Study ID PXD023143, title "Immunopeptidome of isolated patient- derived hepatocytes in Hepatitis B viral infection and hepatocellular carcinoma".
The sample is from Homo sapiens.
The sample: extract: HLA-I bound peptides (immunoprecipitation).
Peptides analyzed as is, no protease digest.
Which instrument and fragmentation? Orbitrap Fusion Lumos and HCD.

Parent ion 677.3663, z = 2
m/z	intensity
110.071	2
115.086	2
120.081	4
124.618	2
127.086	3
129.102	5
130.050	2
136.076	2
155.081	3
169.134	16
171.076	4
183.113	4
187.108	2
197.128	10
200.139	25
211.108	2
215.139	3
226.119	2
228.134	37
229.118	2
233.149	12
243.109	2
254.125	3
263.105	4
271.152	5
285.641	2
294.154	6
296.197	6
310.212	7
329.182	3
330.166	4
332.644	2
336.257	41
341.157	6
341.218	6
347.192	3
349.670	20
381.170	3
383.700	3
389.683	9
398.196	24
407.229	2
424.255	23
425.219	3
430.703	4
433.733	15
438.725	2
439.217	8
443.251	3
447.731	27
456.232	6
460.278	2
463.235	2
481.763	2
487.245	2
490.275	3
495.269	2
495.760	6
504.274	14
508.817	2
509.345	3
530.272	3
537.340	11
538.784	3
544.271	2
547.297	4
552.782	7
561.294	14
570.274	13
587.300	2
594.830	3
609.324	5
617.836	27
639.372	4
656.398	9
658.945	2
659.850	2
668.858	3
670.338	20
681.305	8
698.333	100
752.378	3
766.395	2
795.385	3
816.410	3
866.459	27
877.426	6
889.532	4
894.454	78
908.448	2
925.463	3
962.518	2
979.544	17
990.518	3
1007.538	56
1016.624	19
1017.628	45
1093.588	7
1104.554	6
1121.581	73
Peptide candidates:
1. NRGQNQPVLNIT [high]
Modifications: none | Molecular formula: C56H96N20O19 | Calculated mass: 1352.7161 Da | Mass error: +1.5 ppm | Share of listed intensity explained: 76% | Precursor neutral mass: 1352.718 Da
Explained peaks:
* 698.333 = b6
* 894.454 = b8
* 1121.581 = b10
* 1007.538 = b9
* 228.134 = int. LN
* 447.731 = b8^2
* 866.459 = a8
* 617.836 = b11^2
* 200.139 = int. LN-28
* 398.196 = b7^2
* 424.255 = int. PVLN
* 670.338 = a6
* 349.670 = b6^2
* 979.544 = a9
* 169.134 = int. PV-28
* 561.294 = b10^2
* 504.274 = b9^2
* 570.274 = b5
* 233.149 = y2
* 537.340 = int. PVLNI
* 197.128 = int. PV
* 389.683 = b7-17^2
* 656.398 = y6
* 439.217 = b8-17^2
* 681.305 = b6-17
* 1093.588 = a10
* 310.212 = int. PVL
* 552.782 = b10-17^2
* 341.218 = int. LNI
* 877.426 = b8-17
* 1104.554 = b10-17
* 341.157 = b6-17^2
* 456.232 = b4
* 495.760 = b9-17^2
* 609.324 = b11-17^2
* 271.152 = b2
* 639.372 = y6-17
* 330.166 = y3-17
* 215.139 = y2-18
* 329.182 = y3-18
* 347.192 = y3
* 668.858 = p-17^2
* 990.518 = b9-17
* 443.251 = y4-17
* 795.385 = b7
* 254.125 = b2-17
* 226.119 = int. QP
* 460.278 = y4
* 243.109 = int. QN
* 495.269 = b9-18^2
* 438.725 = b8-18^2